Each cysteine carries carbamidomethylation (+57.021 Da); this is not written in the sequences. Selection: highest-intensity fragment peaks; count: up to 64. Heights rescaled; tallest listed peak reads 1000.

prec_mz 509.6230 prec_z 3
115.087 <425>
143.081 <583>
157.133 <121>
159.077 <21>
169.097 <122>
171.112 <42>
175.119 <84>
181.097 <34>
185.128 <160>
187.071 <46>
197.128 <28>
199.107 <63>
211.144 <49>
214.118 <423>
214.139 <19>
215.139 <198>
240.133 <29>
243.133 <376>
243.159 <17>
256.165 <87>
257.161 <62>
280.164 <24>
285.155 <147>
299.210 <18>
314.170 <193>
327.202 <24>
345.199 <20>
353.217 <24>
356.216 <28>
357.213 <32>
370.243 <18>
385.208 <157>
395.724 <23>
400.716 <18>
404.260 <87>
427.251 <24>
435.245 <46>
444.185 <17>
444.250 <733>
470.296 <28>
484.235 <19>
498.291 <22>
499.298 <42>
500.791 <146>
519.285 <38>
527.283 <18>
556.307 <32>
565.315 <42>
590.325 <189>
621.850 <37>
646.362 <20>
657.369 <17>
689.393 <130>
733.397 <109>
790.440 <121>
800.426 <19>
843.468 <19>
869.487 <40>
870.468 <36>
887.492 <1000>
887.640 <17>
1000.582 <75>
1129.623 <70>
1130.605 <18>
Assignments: [(175.12, "y1"), (404.26, "y3"), (519.29, "y4"), (590.33, "y5"), (689.39, "y6"), (345.20, "y6++"), (790.44, "y7"), (395.72, "y7++"), (887.49, "y8"), (444.25, "y8++"), (1000.58, "y9"), (500.79, "y9++"), (1129.62, "y10"), (565.32, "y10++"), (621.85, "y11++"), (657.37, "y12++"), (143.08, "b2"), (214.12, "b3"), (285.16, "b4"), (527.28, "b6"), (869.49, "y8-H2O"), (870.47, "y8-NH3"), (435.25, "y8-H2O++"), (556.31, "y10-H2O++"), (115.09, "a2"), (257.16, "a4"), (157.13, "internal AI-CO"), (159.08, "internal AD-CO"), (171.11, "internal VA"), (181.10, "internal PT-H2O"), (185.13, "internal AI"), (187.07, "internal AD"), (199.11, "internal PT"), (211.14, "internal IP"), (215.14, "internal IE-CO"), (243.13, "internal IE"), (256.17, "internal AAI"), (314.17, "internal AIE"), (327.20, "internal AAAI"), (356.22, "internal IEI"), (385.21, "internal AAIE"), (427.25, "internal AIEI")]
Proposed peptides:
1. AAAAIEIPTVADTKR (0.99)
Modifications: none; Precursor error: +0.5 ppm; Intensity explained: 90%; Bond coverage: 12 of 14; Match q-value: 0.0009; Measured neutral mass: 1525.847 Da; Termini: one end was not made by the enzyme; Order not fixed by the main ion series: T13-K14

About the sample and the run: The sample analysed here came from Marchantia polymorpha. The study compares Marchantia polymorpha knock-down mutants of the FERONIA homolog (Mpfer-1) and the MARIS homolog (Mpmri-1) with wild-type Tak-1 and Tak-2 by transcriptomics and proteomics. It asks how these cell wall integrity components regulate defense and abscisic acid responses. Experimental condition: run type: fraction series; material: thallus with rhizoids; pooled conditions: Tak-1, Tak-2, Mpfer-1, Mpmri-1; extract: strong cation exchange fractionation; fraction: SCX fraction 7. Protein digestion was performed with trypsin. The measurements used Q Exactive Plus as the mass spectrometer and HCD for fragmentation.